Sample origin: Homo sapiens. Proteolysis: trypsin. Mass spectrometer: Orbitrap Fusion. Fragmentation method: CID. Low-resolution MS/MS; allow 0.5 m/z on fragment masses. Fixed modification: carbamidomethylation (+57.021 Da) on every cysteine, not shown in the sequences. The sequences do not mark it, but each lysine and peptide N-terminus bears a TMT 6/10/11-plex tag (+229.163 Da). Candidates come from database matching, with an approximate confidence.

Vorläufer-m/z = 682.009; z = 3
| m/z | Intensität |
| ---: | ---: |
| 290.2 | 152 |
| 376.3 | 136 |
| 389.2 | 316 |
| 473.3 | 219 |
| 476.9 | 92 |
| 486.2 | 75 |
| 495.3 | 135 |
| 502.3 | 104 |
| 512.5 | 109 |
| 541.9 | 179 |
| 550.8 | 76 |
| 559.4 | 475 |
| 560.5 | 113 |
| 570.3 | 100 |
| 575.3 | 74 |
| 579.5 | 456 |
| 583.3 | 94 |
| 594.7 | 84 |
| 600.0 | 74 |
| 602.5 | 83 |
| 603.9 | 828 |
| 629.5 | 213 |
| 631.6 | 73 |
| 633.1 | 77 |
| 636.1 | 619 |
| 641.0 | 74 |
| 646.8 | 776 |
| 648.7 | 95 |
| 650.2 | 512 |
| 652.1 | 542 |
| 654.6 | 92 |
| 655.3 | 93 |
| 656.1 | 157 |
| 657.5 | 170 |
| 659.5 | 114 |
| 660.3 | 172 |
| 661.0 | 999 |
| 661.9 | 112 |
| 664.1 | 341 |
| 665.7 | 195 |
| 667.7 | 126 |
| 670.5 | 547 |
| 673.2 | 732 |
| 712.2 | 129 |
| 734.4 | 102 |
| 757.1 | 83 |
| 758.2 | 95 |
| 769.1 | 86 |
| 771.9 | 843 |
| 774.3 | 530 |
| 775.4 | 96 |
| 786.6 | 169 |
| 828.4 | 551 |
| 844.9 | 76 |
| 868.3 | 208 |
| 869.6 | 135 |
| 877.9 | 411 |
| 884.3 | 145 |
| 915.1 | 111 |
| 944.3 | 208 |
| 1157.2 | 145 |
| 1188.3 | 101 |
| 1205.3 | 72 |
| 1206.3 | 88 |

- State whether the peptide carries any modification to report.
  No, nothing to report.

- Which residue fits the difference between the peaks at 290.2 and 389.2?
  The difference is 99.0, which corresponds to valine (V), residue mass 99.1.

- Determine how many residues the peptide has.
  It contains 18 residues.

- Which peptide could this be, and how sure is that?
  GPQAEGDSEGLSQGLVDR - 0.99

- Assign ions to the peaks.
  y2 (290.2), y3 (389.2), y4 (502.3), y5 (559.4), y7 (774.3), y9 (944.3), b4 (583.3), b5 (712.2), b7 (884.3), b8 2+ (486.2), b9 2+ (550.8), b10 2+ (579.5), b11 2+ (636.1), b14 2+ (771.9), b15 2+ (828.4), b16 2+ (877.9), b3-NH3 (495.3), b9-H2O 2+ (541.9), b10-H2O 2+ (570.3), b12-H2O 2+ (670.5), b13-H2O 2+ (734.4), y5 isotope (560.5), y7 isotope (775.4)

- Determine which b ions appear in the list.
  b4, b5, b7, b8, b9, b10, b11, b14, b15 and b16.

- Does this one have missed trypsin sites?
  Count: 0.